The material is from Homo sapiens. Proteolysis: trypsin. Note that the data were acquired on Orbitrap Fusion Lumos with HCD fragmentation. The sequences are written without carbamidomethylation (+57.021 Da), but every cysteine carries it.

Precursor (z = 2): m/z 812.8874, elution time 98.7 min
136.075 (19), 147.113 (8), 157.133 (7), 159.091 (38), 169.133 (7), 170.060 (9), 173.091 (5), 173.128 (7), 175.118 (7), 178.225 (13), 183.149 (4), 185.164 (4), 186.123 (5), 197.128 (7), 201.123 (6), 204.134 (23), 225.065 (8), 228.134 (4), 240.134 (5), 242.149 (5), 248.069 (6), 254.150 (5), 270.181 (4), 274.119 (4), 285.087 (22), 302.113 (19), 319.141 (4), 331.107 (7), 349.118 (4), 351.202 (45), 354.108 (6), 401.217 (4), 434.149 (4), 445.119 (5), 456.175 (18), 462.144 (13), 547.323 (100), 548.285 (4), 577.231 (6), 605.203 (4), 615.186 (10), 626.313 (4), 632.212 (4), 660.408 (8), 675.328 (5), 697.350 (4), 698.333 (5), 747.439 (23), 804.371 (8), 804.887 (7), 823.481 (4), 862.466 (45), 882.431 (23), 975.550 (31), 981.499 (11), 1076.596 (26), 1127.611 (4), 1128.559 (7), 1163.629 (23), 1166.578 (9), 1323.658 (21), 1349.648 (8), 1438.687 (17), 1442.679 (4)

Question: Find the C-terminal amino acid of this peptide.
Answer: K, that is, lysine.

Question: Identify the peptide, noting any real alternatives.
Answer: WN[+0.9840]CSTLDSLPVFGK - very high, 99%

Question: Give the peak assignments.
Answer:
y1 +K 147.113
y2 +G 204.134
y3 +F 351.202
y5 +PV 547.323
y6 +L 660.408
y7 +S 747.439
y8 +D 862.466
y9 +L 975.550
y10 +T 1076.596
y11 +S 1163.629
y12 +C 1323.658
y13 +N[+0.9840] 1438.687
b2 +WN[+0.9840] 302.113
b3 +C 462.144
y2-H2O 186.123
b2-NH3 285.087
b3-NH3 445.119
b5-H2O 632.212
a2 274.119
a3 434.149
parent-NH3++ 804.371
int. PV-CO 169.133
int. SL-CO 173.128
int. PV 197.128
int. SL 201.123
int. CS 248.069
int. CST-H2O 331.107
int. CST 349.118
int. PVFG 401.217
immonium W 159.091

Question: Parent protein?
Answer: Protein Wnt-4 (WNT4, P56705), residues 87 to 100.

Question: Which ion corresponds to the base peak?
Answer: At m/z 547.323 the ion is y5, which denotes the last 5 residues (PVFGK), charge 1+.

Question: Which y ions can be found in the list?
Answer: y1, y2, y3, y5, y6, y7, y8, y9, y10, y11, y12 and y13.

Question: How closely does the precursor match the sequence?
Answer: The deviation from the calculated m/z of 812.8874 is 0.0 ppm.